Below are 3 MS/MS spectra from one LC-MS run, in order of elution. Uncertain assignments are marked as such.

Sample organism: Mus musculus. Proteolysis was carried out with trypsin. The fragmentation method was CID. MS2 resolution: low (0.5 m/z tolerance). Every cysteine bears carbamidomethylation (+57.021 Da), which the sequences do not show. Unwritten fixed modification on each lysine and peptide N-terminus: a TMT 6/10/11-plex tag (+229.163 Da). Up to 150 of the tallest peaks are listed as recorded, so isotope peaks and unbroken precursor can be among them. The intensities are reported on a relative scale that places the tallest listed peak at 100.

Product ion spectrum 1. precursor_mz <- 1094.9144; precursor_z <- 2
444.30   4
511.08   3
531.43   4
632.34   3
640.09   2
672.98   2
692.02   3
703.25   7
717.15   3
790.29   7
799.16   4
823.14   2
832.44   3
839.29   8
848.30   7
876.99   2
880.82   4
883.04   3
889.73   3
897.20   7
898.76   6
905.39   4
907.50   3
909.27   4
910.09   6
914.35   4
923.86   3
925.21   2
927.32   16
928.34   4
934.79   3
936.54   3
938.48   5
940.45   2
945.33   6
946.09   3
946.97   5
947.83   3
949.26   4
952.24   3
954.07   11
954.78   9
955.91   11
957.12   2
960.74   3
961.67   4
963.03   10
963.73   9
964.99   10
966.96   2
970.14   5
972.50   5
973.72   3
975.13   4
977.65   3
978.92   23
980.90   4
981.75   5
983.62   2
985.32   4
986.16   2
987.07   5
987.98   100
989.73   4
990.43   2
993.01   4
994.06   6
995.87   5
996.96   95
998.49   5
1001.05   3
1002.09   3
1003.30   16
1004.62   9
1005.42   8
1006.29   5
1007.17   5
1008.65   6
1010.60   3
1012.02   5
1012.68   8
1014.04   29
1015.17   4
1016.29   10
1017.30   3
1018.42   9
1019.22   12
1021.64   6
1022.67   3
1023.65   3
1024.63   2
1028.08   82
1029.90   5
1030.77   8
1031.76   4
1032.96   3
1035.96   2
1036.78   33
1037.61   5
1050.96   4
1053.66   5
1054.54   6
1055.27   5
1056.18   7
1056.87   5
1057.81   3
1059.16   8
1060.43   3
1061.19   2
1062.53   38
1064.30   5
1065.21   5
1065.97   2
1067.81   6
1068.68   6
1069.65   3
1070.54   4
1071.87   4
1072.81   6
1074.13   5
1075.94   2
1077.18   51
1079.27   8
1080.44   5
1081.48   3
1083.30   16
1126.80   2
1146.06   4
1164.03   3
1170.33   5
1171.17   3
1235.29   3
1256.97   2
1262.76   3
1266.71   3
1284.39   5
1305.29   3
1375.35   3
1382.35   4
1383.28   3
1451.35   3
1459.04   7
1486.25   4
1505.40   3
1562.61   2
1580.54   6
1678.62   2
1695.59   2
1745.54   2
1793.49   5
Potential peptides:
* TLSTASHS(ph)SSNS(ph)EDTEM(ox) (confidence 0.35)
* TLSTASHSS(ph)SNS(ph)EDTEM(ox) (confidence 0.25)
* TLSTASHS(ph)SS(ph)NSEDTEM(ox) (confidence 0.10)
* TLSTASHS(ph)S(ph)SNSEDTEM(ox) (confidence 0.10)
Fragment annotation for the leading candidate: 927.32 [b7]; 963.73 [b16-H3PO4++]; 1580.54 [b13-H3PO4]; 531.43 [b3]; 928.34 [b7 isotope]; 444.30 [b2]; 632.34 [b4]; 511.08 [y4]; 1695.59 [b14-H3PO4]; 640.09 [y5]; 1745.54 [y15]; 823.14 [y7-H3PO4]; 1678.62 [b13]

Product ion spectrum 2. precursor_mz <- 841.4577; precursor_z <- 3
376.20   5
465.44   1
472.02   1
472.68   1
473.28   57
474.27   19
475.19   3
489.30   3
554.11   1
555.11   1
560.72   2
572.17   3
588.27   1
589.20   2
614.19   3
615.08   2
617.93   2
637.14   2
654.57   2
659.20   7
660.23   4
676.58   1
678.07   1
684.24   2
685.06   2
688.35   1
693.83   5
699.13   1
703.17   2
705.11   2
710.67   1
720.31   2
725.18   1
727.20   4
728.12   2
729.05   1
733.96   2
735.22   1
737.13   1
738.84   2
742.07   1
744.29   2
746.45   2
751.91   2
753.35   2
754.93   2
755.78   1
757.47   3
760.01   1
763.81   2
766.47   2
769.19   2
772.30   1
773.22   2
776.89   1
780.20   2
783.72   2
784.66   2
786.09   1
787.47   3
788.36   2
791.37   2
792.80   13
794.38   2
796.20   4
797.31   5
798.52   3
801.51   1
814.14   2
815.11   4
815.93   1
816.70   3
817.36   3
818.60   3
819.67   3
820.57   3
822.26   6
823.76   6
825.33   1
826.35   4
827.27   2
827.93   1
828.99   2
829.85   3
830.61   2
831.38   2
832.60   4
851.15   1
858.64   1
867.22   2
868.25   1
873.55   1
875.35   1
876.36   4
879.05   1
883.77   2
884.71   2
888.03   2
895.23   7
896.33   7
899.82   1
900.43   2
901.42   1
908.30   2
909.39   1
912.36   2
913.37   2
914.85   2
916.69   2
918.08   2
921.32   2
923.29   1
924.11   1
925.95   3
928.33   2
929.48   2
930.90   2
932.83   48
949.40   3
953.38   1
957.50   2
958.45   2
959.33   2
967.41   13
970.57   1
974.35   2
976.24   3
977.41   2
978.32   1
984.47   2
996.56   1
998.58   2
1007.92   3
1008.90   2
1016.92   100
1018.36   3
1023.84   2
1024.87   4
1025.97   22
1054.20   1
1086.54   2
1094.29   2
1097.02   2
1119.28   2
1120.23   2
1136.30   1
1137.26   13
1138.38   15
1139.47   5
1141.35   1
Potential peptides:
* ASS(ph)PPSSTIPSTSLQLSVPK (confidence 0.30)
* ASSPPSST(ph)IPSTSLQLSVPK (confidence 0.15)
* ASSPPSS(ph)TIPSTSLQLSVPK (confidence 0.15)
* ASSPPS(ph)STIPSTSLQLSVPK (confidence 0.10)
Fragment annotation for the leading candidate: 1016.92 [b18-H2O++]; 473.28 [y2]; 932.83 [b16++]; 1025.97 [b18++]; 474.27 [y2 isotope]; 967.41 [b17-H2O++ or b17-NH3++]; 1137.26 [b9]; 659.20 [y4]; 376.20 [y1]; 572.17 [y3]

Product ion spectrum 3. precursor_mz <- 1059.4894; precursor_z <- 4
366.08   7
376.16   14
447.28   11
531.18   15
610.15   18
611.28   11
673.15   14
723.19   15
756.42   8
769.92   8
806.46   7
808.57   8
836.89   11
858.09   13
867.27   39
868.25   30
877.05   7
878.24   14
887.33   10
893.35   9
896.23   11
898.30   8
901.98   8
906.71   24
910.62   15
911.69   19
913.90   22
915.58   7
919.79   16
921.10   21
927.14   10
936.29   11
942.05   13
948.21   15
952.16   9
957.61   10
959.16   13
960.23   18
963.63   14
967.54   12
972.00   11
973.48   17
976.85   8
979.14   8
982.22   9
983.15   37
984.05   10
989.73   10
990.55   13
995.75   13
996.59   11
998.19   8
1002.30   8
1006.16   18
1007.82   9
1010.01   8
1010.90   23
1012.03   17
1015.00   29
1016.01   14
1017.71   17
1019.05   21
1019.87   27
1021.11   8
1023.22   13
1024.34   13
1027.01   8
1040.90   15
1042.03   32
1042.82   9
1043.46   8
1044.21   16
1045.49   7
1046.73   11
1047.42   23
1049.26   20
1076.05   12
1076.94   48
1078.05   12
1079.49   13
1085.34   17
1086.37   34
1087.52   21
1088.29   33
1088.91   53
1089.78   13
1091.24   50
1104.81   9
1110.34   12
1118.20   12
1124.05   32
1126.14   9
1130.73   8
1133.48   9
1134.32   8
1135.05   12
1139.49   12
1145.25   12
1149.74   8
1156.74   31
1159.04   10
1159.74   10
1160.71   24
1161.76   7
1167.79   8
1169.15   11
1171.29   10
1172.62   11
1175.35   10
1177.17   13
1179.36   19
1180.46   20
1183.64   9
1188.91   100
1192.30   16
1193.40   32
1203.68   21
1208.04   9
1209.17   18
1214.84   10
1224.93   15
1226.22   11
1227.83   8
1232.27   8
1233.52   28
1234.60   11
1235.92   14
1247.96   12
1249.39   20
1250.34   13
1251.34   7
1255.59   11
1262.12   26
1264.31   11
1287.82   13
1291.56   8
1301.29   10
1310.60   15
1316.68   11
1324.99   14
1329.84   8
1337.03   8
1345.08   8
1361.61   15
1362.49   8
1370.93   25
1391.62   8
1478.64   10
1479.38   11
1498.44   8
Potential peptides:
* WDSYDNFS(ph)GHREDGMEEVVGHTQGPLDGSLYAK (confidence 0.45)
* WDS(ph)YDNFSGHREDGMEEVVGHTQGPLDGSLYAK (confidence 0.30)
* WDSYDNFSGHREDGMEEVVGHT(ph)QGPLDGSLYAK (confidence 0.10)
* WDSYDNFSGHREDGMEEVVGHTQGPLDGS(ph)LYAK (confidence 0.05)
Fragment annotation for the leading candidate: 867.27 [y6]; 531.18 [b2]; 1310.60 [b20++]; 376.16 [y1]; 447.28 [y2]; 936.29 [y16++]; 1043.46 [y27-H3PO4+++]; 808.57 [y13++]; 1130.73 [y19++]; 1027.01 [y26+++]